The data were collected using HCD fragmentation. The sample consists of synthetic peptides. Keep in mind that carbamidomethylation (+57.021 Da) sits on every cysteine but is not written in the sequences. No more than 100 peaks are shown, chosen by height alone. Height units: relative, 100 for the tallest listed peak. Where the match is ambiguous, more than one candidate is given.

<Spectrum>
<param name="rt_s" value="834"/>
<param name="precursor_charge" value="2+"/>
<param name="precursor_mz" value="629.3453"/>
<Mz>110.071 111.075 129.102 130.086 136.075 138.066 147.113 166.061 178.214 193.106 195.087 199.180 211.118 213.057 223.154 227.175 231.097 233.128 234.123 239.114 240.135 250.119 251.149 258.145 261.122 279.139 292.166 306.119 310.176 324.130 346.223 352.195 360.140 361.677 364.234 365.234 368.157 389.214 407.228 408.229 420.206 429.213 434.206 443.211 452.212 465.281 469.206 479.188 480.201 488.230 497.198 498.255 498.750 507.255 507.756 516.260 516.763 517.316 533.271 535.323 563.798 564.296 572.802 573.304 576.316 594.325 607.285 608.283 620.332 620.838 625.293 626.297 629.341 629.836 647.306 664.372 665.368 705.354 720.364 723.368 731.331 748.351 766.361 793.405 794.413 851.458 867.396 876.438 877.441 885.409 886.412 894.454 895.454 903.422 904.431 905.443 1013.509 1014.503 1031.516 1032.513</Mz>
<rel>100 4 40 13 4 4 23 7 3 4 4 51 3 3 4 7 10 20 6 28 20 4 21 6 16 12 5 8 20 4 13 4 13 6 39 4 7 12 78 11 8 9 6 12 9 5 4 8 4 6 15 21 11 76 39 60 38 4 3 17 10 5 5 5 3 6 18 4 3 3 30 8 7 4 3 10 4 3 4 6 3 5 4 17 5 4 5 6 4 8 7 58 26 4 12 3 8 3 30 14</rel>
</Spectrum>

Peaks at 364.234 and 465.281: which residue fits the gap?
The residue matching the gap of 101.047 is threonine (T), residue mass 101.048.

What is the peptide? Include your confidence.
{"IIHTEEKPYK": "99%"}

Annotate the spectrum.
110.071 immonium H | 111.075 immonium H+i | 129.102 y1-H2O | 130.086 y1-NH3 | 136.075 immonium Y | 147.113 y1 | 199.180 a2 | 211.118 internal HT-CO | 223.154 internal IH-CO | 227.175 b2 | 231.097 internal TE | 233.128 internal PY-CO | 239.114 internal HT | 240.135 internal EK-H2O | 251.149 internal IH | 258.145 internal EK | 261.122 internal PY | 292.166 y2-H2O | 310.176 y2 | 346.223 b3-H2O | 352.195 internal IHT | 360.140 internal TEE | 364.234 b3 | 365.234 b3+i | 368.157 internal HTE | 407.228 y3 | 408.229 y3+i | 465.281 b4 | 497.198 internal HTEE | 507.255 y8-H2O^2 | 507.756 y8-H2O^2+i | 516.260 y8^2 | 516.763 y8^2+i | 517.316 y4-H2O | 535.323 y4 | 563.798 y9-H2O^2 | 564.296 y9-H2O^2+i | 572.802 y9^2 | 573.304 y9^2+i | 576.316 b5-H2O | 594.325 b5 | 620.838 parent-NH3^2 | 629.341 parent^2 | 664.372 y5 | 705.354 b6-H2O | 723.368 b6 | 793.405 y6 | 794.413 y6+i | 851.458 b7 | 876.438 y7-H2O | 877.441 y7-H2O+i | 894.454 y7 | 895.454 y7+i | 1013.509 y8-H2O | 1031.516 y8 | 1032.513 y8+i

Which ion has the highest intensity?
m/z 110.071 represents immonium H, namely the immonium ion of histidine.